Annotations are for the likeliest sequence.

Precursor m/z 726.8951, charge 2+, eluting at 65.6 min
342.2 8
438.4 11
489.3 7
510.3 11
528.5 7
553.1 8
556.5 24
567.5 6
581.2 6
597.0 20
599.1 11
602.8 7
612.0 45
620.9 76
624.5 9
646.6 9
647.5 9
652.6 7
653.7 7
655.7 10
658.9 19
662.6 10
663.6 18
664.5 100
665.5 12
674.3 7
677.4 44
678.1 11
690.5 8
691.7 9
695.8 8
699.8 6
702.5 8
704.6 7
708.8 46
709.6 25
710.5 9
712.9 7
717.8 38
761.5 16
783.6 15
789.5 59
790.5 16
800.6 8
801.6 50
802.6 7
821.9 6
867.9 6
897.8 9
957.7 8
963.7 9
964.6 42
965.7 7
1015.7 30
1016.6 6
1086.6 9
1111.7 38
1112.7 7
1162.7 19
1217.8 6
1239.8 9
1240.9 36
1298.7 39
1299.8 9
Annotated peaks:
y3: 438.4
y4: 567.5
y5: 664.5
y6: 801.6
y7: 964.6
y8: 1111.7
y8 2+: 556.5
y9: 1240.9
y9 2+: 620.9
y10 2+: 677.4
b3: 342.2
b4: 489.3
b5: 652.6
b6: 789.5
b8: 1015.7
b9: 1162.7
b10: 1298.7
y5-H2O: 646.6
y6-H2O: 783.6
a6: 761.5
parent-H2O 2+: 717.8
y5 isotope: 665.5
b6 isotope: 790.5
y6 isotope: 802.6
y7 isotope: 965.7
b8 isotope: 1016.6
y8 isotope: 1112.7
b10 isotope: 1299.8
Suggested sequence: VLEFYHPEFK[+8.0142]K[+8.0142]
ID confidence: 99%
Formula: C59[13C]12H101N11[15N]4O17
Error: -1.9 ppm
Intensity explained: 64%
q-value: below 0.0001
From protein: UPF0473 protein NWMN_1516 (NWMN_1516, A6QHF6)

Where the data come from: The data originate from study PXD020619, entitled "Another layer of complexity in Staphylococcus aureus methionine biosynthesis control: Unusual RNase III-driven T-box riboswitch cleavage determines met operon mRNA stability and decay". Organism(s): Staphylococcus aureus subsp. aureus str. Newman. The digest was prepared with trypsin. Ions fragmented via CID. Fragment masses are of low resolution, good to about 0.5 m/z.